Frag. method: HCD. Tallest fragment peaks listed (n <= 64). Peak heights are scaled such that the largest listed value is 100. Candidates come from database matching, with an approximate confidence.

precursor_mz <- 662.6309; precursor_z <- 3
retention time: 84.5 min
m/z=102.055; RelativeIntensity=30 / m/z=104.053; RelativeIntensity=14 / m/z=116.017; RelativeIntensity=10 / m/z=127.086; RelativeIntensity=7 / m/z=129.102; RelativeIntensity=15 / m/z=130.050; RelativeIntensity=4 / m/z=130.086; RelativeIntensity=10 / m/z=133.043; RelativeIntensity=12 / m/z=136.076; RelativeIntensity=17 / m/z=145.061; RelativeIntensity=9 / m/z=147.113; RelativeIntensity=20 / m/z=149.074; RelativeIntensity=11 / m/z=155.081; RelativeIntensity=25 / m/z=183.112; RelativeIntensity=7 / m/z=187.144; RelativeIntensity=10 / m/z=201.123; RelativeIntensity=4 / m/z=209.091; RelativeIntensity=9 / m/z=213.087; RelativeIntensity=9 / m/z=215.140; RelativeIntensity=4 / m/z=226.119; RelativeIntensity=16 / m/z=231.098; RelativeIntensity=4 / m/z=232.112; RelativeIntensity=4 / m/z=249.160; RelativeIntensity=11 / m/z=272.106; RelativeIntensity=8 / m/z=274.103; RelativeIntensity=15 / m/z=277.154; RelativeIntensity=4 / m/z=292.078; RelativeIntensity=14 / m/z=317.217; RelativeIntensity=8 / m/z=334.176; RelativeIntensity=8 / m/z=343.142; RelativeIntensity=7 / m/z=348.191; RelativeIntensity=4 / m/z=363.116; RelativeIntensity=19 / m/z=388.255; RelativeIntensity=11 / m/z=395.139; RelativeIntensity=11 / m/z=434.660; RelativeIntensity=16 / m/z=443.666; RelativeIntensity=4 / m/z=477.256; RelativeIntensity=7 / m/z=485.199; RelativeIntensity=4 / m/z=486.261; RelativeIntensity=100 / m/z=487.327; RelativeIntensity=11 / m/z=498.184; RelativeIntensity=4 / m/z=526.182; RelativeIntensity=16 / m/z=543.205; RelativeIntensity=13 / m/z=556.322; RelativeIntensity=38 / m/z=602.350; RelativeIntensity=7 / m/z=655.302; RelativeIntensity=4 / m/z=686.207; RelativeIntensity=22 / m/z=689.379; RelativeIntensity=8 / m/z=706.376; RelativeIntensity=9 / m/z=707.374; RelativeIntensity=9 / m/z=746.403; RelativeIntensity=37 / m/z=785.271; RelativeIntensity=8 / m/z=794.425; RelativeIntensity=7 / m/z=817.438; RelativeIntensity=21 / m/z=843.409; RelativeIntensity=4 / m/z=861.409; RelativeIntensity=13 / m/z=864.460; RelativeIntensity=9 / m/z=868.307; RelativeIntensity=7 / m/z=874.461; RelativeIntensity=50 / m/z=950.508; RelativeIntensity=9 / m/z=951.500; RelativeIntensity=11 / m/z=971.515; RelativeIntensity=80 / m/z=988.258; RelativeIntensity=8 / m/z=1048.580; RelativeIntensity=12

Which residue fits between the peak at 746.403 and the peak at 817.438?
They sit 71.035 apart, and that matches alanine (A) (residue mass 71.037).

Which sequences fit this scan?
{"MC[+57.0215]AYC[+57.0215]VTEPGAGSDVAGIK": "99%"}

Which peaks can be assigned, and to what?
E immonium = 102.055 | M immonium = 104.053 | internal-PG-CO = 127.086 | y1-H2O = 129.102 | y1-NH3 = 130.086 | C(cam) immonium = 133.043 | Y immonium = 136.076 | internal-GS = 145.061 | y1 = 147.113 | internal-PG = 155.081 | internal-VT-H2O = 183.112 | internal-VT = 201.123 | internal-TE-H2O = 213.087 | internal-PGA = 226.119 | internal-TE = 231.098 | b2 = 292.078 | y3 = 317.217 | b3 = 363.116 | y4 = 388.255 | internal-C[+57.0215]AY = 395.139 | y11-H2O++ = 477.256 | internal-PGAGSD = 485.199 | y11++ = 486.261 | y5 = 487.327 | a4 = 498.184 | b4 = 526.182 | y6 = 602.350 | b5 = 686.207 | y7 = 689.379 | y8 = 746.403 | b6 = 785.271 | y9 = 817.438 | b7-H2O = 868.307 | y10 = 874.461 | y11 = 971.515

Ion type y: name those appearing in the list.
y1, y3, y4, y5, y6, y7, y8, y9, y10 and y11.